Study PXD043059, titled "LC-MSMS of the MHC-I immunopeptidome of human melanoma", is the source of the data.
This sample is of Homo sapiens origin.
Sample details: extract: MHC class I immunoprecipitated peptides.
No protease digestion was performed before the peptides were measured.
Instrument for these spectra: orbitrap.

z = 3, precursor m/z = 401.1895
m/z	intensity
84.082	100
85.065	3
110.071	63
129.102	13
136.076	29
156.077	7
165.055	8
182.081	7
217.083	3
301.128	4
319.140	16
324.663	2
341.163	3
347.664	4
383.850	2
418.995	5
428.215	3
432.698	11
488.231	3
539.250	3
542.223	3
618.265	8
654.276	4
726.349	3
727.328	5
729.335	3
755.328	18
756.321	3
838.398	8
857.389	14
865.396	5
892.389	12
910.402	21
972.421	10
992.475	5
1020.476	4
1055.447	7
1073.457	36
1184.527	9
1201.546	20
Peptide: KTDMNRHHY (confidence 0.99)
Calculated mass: 1200.5458 Da; Precursor mass error: +0.7 ppm; Share of listed intensity explained: 63%; Backbone bonds with an ion: 6 of 8; Protein match: Calsyntenin-1 (CLSTN1, O94985); Protein positions: 410-418; Protein's organism: Homo sapiens
Fragment annotation:
- 84.08: Imm-K-NH3
- 110.07: Imm-H
- 136.08: Imm-Y
- 182.08: y_1
- 217.08: internal-TD
- 301.13: y_2-H2O
- 319.14: y_2
- 539.25: internal-MNRH
- 726.35: y_5
- 729.34: b_6-NH3
- 857.39: y_6
- 865.40: b_7-H2O
- 972.42: y_7
- 1020.48: b_8
- 1055.45: y_8-H2O
- 1073.46: y_8